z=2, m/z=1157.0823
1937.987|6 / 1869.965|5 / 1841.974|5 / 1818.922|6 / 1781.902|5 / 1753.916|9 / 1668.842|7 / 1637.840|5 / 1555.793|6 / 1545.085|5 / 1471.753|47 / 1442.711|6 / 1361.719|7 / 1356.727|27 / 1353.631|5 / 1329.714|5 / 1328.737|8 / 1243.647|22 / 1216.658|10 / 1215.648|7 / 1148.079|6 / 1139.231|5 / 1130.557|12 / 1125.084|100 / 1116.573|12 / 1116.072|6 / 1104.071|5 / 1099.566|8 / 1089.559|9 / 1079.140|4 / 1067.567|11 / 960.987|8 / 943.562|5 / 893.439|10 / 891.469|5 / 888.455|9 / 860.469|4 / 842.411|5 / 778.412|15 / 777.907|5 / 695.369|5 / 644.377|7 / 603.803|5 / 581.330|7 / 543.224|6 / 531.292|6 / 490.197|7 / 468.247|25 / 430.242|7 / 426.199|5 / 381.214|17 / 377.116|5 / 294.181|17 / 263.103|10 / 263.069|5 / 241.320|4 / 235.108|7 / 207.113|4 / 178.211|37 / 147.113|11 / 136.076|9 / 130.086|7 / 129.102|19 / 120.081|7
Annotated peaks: 147.113 [y1]; 294.181 [y2]; 381.214 [y3]; 468.247 [y4]; 581.330 [y5]; 695.369 [y6]; 842.411 [y7]; 1937.987 [y16]; 1099.566 [y18++]; 263.103 [b2]; 888.455 [b7]; 1130.557 [b9]; 1243.647 [b10]; 1356.727 [b11]; 1471.753 [b12]; 129.102 [y1-H2O]; 130.086 [y1-NH3]; 778.412 [y7-CH4SO]; 893.439 [y8-CH4SO]; 1361.719 [y12-CH4SO]; 960.987 [y16-NH3++]; 1067.567 [y18-CH4SO++]; 1668.842 [b14-CH4SO]; 1781.902 [b15-CH4SO]; 235.108 [a2]; 860.469 [a7]; 1215.648 [a10]; 1328.737 [a11]; 1125.084 [precursor-CH4SO++]; 1148.079 [precursor-H2O++]; 377.116 [DM[+15.9949]N internal]; 490.197 [LDM[+15.9949]N internal]; 120.081 [immonium F]
Proposed sequence: DFINELRQNLLDM[+15.9949]NLSSFK (firm, 99%)
Theoretical neutral mass: 2312.1471 Da | Error: +1.3 ppm | Explained intensity: 68% | Bonds covered: 14 of 18 | Precursor neutral mass: 2312.150 Da | Order not fixed by the main ion series: N4-R7, Q8-N9

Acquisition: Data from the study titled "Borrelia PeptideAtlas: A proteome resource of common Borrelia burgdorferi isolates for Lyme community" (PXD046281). Sample from Borreliella burgdorferi. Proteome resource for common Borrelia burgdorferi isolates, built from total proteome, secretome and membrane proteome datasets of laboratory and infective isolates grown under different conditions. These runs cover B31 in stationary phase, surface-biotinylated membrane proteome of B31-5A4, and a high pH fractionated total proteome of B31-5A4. The sample: run type: fraction series; strain: B31-5A4; extract: total proteome, high pH reversed-phase fractionation; fraction: fraction 13.